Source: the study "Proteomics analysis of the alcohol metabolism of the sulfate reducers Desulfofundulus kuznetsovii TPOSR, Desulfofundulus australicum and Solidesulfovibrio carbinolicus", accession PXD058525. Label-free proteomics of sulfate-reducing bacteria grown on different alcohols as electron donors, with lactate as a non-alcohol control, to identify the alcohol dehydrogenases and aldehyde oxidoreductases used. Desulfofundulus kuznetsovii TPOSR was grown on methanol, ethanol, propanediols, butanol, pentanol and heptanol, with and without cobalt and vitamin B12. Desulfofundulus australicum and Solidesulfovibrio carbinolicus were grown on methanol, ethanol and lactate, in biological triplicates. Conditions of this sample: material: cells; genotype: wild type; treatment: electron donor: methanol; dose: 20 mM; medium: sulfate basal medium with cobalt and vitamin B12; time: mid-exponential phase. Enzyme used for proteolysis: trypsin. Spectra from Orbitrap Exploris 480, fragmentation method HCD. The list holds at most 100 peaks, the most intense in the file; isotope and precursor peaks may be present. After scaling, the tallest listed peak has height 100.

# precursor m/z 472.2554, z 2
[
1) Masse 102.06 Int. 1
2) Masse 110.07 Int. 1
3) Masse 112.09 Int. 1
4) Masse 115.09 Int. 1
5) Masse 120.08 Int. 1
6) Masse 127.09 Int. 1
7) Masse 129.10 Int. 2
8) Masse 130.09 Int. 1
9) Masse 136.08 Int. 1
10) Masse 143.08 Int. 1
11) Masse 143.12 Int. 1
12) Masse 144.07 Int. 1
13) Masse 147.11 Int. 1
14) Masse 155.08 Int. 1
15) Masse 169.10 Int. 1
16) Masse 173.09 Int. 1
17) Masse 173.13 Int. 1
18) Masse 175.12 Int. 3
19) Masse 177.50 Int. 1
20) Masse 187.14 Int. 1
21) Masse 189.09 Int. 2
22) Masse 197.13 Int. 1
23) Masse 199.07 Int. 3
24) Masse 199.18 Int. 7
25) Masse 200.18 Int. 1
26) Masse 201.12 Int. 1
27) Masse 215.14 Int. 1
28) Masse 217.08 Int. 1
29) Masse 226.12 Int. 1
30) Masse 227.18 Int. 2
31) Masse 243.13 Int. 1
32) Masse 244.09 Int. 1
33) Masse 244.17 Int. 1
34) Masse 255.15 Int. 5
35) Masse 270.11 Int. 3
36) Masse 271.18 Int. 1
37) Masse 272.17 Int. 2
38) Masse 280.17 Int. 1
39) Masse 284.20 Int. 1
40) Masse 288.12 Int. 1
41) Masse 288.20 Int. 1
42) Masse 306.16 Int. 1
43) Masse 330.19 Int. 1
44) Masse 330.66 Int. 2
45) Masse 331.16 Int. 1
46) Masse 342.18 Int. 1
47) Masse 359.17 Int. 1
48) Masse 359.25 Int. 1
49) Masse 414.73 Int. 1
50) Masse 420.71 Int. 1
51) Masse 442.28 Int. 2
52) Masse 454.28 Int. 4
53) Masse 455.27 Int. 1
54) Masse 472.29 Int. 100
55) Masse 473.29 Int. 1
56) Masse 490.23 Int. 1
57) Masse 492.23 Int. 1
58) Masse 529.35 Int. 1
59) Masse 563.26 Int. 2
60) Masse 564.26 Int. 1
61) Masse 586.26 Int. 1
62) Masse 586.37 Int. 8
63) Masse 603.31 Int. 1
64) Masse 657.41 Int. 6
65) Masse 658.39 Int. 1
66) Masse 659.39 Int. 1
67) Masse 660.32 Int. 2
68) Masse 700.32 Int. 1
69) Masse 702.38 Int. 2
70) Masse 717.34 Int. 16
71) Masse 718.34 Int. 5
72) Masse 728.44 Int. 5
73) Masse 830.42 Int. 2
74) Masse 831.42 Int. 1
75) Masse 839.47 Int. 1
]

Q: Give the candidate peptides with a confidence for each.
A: IIGPAGEMR
Estimated probability: 99%
Close rivals: none found

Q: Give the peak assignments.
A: 175.12: y1; 306.16: y2; 492.23: y4; 563.26: y5; 660.32: y6; 330.66: y6(2+); 717.34: y7; 359.17: y7(2+); 830.42: y8; 227.18: b2; 284.20: b3; 700.32: y7-17; 199.18: a2; 226.12: int GPA; 102.06: imm E; 112.09: imm R-17; 200.18: a2 13C; 331.16: y6(2+) 13C; 564.26: y5 13C; 718.34: y7 13C; 831.42: y8 13C